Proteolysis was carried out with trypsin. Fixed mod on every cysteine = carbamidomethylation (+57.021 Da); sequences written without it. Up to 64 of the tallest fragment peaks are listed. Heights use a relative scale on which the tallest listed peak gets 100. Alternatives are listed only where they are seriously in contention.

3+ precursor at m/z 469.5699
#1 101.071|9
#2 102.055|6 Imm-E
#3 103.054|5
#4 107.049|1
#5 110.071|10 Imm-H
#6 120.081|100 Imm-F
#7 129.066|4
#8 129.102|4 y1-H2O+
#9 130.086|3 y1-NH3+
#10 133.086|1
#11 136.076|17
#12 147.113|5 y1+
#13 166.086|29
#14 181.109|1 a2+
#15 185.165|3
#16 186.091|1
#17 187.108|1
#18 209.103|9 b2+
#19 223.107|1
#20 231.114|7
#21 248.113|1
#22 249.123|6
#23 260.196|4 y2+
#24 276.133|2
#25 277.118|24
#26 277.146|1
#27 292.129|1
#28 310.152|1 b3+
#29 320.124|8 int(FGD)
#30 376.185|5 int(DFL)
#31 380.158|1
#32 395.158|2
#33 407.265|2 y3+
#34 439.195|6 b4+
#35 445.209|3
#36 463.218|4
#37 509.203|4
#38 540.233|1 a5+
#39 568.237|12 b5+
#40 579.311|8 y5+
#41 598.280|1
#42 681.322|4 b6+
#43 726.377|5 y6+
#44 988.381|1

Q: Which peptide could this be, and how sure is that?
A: HATEELFGDFLK
Chance of being right: 0.99

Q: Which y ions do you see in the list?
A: y1, y2, y3, y5 and y6.

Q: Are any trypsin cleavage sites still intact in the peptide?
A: Zero missed sites.

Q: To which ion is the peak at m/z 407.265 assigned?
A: The peak at m/z 407.265 belongs to y3+, i.e. the last 3 residues (FLK), charge 1+.